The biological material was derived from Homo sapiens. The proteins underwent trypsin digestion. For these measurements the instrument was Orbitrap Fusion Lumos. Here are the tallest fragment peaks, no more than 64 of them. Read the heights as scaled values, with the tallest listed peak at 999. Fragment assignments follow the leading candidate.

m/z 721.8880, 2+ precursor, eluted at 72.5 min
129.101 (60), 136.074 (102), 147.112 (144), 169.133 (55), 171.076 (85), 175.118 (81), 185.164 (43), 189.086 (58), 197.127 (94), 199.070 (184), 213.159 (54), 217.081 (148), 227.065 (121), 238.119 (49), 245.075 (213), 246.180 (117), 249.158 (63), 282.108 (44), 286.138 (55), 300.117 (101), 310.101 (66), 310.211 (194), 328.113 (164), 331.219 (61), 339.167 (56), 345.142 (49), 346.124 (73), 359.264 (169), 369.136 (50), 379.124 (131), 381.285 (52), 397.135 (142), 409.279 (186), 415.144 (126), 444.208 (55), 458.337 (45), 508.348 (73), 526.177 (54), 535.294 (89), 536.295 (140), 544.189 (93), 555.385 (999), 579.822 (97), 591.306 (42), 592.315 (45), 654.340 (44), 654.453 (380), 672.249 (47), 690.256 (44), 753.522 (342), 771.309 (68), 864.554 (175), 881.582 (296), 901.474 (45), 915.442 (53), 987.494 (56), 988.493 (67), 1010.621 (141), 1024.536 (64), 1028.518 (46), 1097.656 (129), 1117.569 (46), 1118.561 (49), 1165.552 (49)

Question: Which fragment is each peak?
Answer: {"147.112": "y1", "246.180": "y2", "359.264": "y3", "458.337": "y4", "555.385": "y5", "654.453": "y6", "753.522": "y7", "881.582": "y8", "1010.621": "y9", "1097.656": "y10", "245.075": "b2", "346.124": "b3", "690.256": "b6", "129.101": "y1-H2O", "864.554": "y8-NH3", "227.065": "b2-H2O", "328.113": "b3-H2O", "415.144": "b4-H2O", "544.189": "b5-H2O", "672.249": "b6-H2O", "771.309": "b7-H2O", "217.081": "a2", "169.133": "int. VP-CO", "171.076": "int. TS-H2O", "185.164": "int. VL-CO", "189.086": "int. TS", "197.127": "int. VP", "213.159": "int. VL", "310.211": "int. PVL", "345.142": "int. SEQ", "409.279": "int. VPVL", "444.208": "int. SEQV"}

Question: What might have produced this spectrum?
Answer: EDTSEQVVPVLVK, almost certain, 99%

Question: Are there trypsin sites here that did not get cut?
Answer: No missed cleavages.

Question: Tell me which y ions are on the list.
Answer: y1, y2, y3, y4, y5, y6, y7, y8, y9 and y10.

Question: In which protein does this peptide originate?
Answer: Multidrug resistance-associated protein 1 (ABCC1, P33527), residues 247 to 259.

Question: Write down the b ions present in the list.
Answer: b2, b3 and b6.